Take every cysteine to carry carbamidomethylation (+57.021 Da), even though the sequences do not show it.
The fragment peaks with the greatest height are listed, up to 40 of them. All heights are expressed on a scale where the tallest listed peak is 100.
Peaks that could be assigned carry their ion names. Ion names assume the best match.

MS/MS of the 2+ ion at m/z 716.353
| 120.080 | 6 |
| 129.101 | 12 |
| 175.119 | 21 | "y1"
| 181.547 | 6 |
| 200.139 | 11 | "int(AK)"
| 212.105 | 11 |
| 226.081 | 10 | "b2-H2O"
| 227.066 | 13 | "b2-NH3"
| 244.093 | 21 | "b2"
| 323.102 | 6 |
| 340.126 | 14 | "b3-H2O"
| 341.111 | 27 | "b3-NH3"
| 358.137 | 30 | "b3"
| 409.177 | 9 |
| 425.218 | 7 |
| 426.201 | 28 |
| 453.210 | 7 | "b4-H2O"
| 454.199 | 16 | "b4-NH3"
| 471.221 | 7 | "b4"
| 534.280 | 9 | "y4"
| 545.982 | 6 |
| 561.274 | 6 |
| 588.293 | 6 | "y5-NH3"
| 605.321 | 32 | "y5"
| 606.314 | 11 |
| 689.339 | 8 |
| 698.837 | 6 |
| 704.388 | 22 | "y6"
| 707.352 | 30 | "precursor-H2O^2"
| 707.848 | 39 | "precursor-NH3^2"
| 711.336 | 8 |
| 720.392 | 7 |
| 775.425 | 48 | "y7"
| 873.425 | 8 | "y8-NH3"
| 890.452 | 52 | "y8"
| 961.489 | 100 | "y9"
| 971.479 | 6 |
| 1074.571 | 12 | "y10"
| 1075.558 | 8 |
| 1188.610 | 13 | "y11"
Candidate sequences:
1) QDNIADAVACAKR (0.99)
Molecular formula: C57H98N20O21S
Bond coverage: 9 of 12
From protein: Lysozyme C (LYZ, P61626)
Precursor neutral mass: 1430.691 Da

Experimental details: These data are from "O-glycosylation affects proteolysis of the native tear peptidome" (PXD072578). Organism(s): Homo sapiens. Sample conditions: material: tear fluid; extract: endogenous peptides (10 kDa filtrate). Protease: none. MS2 spectra: HCD, acquired on Orbitrap Eclipse.